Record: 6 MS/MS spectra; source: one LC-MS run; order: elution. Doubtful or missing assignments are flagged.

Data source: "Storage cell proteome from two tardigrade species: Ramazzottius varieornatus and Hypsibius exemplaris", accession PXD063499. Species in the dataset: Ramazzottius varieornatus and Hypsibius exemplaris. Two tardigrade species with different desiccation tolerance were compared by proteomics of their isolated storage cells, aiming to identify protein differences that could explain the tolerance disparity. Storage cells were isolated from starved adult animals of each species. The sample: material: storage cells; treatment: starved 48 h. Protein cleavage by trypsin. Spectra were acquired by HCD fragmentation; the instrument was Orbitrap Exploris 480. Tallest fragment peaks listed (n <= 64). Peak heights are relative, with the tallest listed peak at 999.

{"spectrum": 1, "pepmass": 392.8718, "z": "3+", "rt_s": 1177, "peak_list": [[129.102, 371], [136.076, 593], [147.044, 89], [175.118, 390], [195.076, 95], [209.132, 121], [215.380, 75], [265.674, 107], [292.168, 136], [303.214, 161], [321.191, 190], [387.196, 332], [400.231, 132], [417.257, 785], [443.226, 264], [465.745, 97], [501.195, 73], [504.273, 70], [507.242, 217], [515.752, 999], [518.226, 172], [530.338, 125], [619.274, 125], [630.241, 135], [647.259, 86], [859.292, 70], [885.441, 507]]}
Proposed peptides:
1. KYE[Dehydrated]DEINKR | 45%
2. KYED[Dehydrated]EINKR | 30%
3. KYEDE[Dehydrated]INKR | 15%
Too few site-determining ions to place the modification firmly.
Fragment assignments under the best match:
175.12,y1
303.21,y2
417.26,y3
209.13,y3++
530.34,y4
265.67,y4++
885.44,y7
443.23,y7++
292.17,b2
518.23,b4
400.23,y3-NH3
321.19,y5-H2O++
515.75,y8-H2O++
501.20,b4-NH3
630.24,b5-NH3
387.20,p-NH3+++
136.08,immonium Y

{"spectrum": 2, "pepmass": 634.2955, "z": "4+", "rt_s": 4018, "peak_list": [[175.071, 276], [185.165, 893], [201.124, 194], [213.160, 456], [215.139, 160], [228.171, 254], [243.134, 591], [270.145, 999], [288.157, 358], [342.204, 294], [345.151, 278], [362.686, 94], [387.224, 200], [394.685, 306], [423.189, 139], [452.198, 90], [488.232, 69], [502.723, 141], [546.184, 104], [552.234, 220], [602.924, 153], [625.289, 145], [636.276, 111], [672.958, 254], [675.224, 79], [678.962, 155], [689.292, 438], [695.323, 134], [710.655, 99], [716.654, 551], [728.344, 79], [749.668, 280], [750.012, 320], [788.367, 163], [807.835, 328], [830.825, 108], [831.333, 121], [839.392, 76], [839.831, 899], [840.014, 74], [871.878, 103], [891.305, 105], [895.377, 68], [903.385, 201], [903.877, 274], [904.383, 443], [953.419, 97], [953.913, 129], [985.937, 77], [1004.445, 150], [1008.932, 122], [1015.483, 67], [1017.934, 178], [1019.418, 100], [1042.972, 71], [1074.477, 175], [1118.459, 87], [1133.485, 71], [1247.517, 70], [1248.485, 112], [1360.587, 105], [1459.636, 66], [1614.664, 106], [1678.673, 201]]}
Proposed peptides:
1. SSIVLEVKPW[Dioxidation]DDETDVHEM[Oxidation]EK | 85%
2. anything else | 15%
Fragment assignments:
423.19,y3
552.23,y4
689.29,y5
345.15,y5++
788.37,y6
394.69,y6++
903.39,y7
452.20,y7++
1004.45,y8
502.72,y8++
1133.49,y9
1678.67,y13
839.83,y13++
903.88,y14++
602.92,y14+++
953.42,y15++
1017.93,y16++
678.96,y16+++
1074.48,y17++
716.65,y17+++
749.67,y18+++
175.07,b2
288.16,b3
387.22,b4
362.69,y6-CH4SO++
839.39,y7-CH4SO
1614.66,y13-CH4SO
807.84,y13-CH4SO++
830.83,y13-H2O++
871.88,y14-CH4SO++
895.38,y14-NH3++
985.94,y16-CH4SO++
1008.93,y16-H2O++
270.15,b3-H2O
185.17,int. IV-CO
201.12,int. SI
213.16,int. IV
215.14,int. LE-CO
228.17,int. VK
243.13,int. LE
342.20,int. VLE
546.18,int. PW[Dioxidation]DD
675.22,int. PW[Dioxidation]DDE
831.33,y13-H2O++ 13C
904.38,y14++ 13C
953.91,y15++ 13C

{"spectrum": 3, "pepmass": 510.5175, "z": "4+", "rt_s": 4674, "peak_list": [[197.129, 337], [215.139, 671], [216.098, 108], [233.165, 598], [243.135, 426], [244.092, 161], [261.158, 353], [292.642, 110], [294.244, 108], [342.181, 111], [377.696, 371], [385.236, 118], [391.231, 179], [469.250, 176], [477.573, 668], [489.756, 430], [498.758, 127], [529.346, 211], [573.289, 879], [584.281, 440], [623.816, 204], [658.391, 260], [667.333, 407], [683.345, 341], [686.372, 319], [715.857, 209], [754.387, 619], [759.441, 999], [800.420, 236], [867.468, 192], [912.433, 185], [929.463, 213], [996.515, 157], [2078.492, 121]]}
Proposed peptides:
1. KLESDINELEIAVDHANK at M+1 | 99%
Fragment assignments:
261.16,y2
469.25,y4
584.28,y5
292.64,y5++
683.35,y6
342.18,y6++
754.39,y7
377.70,y7++
867.47,y8
996.52,y9
498.76,y9++
573.29,b5
686.37,b6
800.42,b7
929.46,b8
489.76,y9-H2O++
912.43,b8-NH3
215.14,int. LE-CO
216.10,int. NE-CO
243.14,int. LE
244.09,int. NE

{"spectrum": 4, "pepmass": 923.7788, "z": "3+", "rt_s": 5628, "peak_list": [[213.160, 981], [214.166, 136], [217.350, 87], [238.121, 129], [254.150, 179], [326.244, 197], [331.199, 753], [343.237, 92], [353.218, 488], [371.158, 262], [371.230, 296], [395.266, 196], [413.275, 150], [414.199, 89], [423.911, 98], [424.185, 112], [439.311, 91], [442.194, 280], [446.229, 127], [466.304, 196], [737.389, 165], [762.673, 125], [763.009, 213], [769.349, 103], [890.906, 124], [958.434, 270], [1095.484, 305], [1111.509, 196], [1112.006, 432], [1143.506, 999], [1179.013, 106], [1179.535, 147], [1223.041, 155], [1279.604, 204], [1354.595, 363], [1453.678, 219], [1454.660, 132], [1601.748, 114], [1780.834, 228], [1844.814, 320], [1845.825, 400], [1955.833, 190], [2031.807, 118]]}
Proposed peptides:
1. VIISAPSADAPM[Oxidation]FVCGVNEDKYDPSK | 85%
2. VIISAPSADAP[Oxidation]MFVCGVNEDKYDPSK | 5%
Too few site-determining ions to place the modification firmly.
Fragment assignments under the best match:
331.20,y3
446.23,y4
737.39,y6
1095.48,y9
1354.60,y12
1453.68,y13
1844.81,y16
958.43,y17++
1143.51,y21++
1179.01,y22++
213.16,b2
326.24,b3
413.28,b4
1111.51,y21-CH4SO++
395.27,b4-H2O
466.30,b5-H2O
371.16,int. PSAD
442.19,int. PSADA
1112.01,y21-CH4SO++ 13C
1845.83,y16 13C

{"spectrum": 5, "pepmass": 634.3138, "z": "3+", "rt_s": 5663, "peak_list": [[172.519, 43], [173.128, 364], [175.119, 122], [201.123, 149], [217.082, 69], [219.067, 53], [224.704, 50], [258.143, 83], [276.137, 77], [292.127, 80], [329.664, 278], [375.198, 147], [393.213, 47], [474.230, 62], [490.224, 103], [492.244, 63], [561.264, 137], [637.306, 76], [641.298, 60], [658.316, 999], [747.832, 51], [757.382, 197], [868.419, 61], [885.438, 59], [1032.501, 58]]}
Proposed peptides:
1. SLGYAYVNFQVPADAER at M+1 | 99%
Fragment assignments:
175.12,y1
375.20,y3
490.22,y4
561.26,y5
658.32,y6
329.66,y6++
757.38,y7
885.44,y8
1032.50,y9
201.12,b2
258.14,b3
492.24,b5
868.42,b8
474.23,b5-H2O
173.13,a2
292.13,int. GYA

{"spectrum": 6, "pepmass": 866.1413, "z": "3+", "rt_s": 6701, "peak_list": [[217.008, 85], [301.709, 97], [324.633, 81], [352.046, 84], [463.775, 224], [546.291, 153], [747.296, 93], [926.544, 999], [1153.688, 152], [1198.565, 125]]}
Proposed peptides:
1. AKIEDQDELSSLLQVPLVAGTVNR at M+1 | 60%
2. anything else | 40%
Fragment assignments:
546.29,y5
926.54,y9
463.78,y9++
1153.69,y11
1198.57,b11-H2O